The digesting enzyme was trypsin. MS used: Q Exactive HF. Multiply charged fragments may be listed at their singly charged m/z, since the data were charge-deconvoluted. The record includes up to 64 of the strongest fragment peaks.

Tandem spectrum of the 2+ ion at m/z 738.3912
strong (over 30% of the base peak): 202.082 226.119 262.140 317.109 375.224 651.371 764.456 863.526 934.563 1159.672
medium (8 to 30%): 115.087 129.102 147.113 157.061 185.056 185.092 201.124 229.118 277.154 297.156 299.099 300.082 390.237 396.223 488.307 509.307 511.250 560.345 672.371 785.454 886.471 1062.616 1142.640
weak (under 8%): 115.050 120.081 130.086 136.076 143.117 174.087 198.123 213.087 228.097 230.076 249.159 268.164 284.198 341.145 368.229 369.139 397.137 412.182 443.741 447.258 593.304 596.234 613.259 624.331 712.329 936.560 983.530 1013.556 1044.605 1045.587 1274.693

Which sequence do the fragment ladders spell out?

Precursor m/z = 738.3912, charge = 2+, neutral mass = 1474.768 Da.

y-ion series, C-terminus onward, starting at 19.018 (water plus a proton):
y1 147.113: +128.095 = K
y2 262.140: +115.027 = D
y3 375.224: +113.084 = L/I
y4 488.307: +113.083 = L/I
y5 651.371: +163.064 = Y
y6 764.456: +113.085 = L/I
y7 863.526: +99.070 = V
y8 934.563: +71.037 = A
y9 1062.616: +128.053 = Q
y10 1159.672: +97.056 = P
y11 1274.693: +115.021 = D
MH+ - last y ion: 201.08 = a mass that would fit N + S

Take a proton (1.007) as the start and read the b series from the N-terminus:
b2 202.082: +201.075 = a mass that would fit N + S
b3 317.109: +115.027 = D
b 613.259: +296.150 = a gap that this step does not resolve
b 712.329: +99.070 = V

Putting the steps together: <gap 201.075>DPQAVLYLLDK. This is not a full sequence. Any L could be I.

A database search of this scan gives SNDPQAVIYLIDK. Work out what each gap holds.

Gap 201.075 -> SN (201.075)
The peptide's calculated mass is 1474.767 Da.

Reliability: high, 99%
Labelled peaks: 1159.672: y10+; 934.563: y8+; 202.082: b2+; 226.119: PQ internal; 863.526: y7+; 764.456: y6+; 262.140: y2+; 651.371: y5+; 317.109: b3+; 375.224: y3+; 488.307: y4+; 297.156: PQA internal; 300.082: b3-NH3+; 396.223: PQAV internal; 1062.616: y9+; 147.113: y1+; 185.056: b2-NH3+; 509.307: PQAVI internal; 129.102: y1-H2O+; 672.371: PQAVIY internal; 201.124: ID-CO internal; 277.154: IY internal; 1142.640: y10-NH3+; 299.099: b3-H2O+; 390.237: IYL internal; 229.118: ID internal; 185.092: DP-CO internal; 1274.693: y11+; 613.259: b6+; 174.087: a2+; 412.182: DPQA internal; 198.123: PQ-CO internal; 230.076: ND internal; 130.086: y1-NH3+; 596.234: b6-NH3+; 1045.587: y9-NH3+; 136.076: immonium Y; 341.145: DPQ internal; 284.198: AVI internal; 447.258: AVIY internal; 249.159: IY-CO internal; 712.329: b7+; 1044.605: y9-H2O+; 213.087: DP internal; 397.137: b4-NH3+